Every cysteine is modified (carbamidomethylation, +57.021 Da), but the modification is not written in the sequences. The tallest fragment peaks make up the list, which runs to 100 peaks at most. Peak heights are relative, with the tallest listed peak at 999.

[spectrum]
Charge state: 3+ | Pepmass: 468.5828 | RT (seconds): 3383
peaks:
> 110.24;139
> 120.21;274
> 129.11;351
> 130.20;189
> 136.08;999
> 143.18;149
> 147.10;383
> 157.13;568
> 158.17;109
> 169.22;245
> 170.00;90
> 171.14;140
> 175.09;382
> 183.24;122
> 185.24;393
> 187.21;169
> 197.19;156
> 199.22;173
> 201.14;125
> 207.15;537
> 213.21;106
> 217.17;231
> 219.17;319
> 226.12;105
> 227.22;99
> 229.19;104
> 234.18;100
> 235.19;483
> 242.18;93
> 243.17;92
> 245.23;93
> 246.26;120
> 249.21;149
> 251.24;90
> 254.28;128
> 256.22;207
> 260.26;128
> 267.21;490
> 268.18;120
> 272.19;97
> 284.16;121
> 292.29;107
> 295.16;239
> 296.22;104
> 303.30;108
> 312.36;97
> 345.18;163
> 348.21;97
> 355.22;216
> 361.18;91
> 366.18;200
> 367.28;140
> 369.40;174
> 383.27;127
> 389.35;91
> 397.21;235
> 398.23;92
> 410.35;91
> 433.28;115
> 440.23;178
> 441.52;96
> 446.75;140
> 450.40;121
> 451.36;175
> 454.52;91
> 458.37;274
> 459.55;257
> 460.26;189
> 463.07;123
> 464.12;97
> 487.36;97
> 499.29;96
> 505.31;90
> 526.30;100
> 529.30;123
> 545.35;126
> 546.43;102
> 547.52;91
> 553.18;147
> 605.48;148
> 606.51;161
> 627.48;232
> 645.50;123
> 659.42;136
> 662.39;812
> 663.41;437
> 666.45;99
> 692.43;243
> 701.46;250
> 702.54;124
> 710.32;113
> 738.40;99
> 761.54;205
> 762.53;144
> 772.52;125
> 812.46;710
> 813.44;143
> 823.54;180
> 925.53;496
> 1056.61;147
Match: IAYMLGQTEHLK
Conf.: 99%
PTMs: none | Elemental formula: C63H102N16O18S | Intensity explained: 27% | Backbone bonds with an ion: 9 of 11 | Precursor neutral mass: 1402.727 Da
Peak identities: immonium H 110.24, y1-H2O 129.11, immonium Y 136.08, y1 147.10, a2 157.13, b2 185.24, y2 260.26, b3 348.21, b7 2+ 389.35, y3 397.21, y4 526.30, y5 627.48, y7 812.46, y7 isotope 813.44, y8 925.53, y9 1056.61

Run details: Biological source: Salmonella phage SPN3US. Cells pelleted, boiled in SDS buffer, separated on 12% SDS-PAGE, each lane cut into six slices, reduced (TCEP), alkylated (iodoacetamide), trypsin digested in gel; HPLC-ESI-MS/MS on Orbitrap Fusion Lumos. Sample conditions: material: cells; medium: M9CA medium with glucose. Proteolysis: trypsin. Data acquired on Orbitrap Fusion Lumos. Fragment m/z values are accurate only to about 0.5.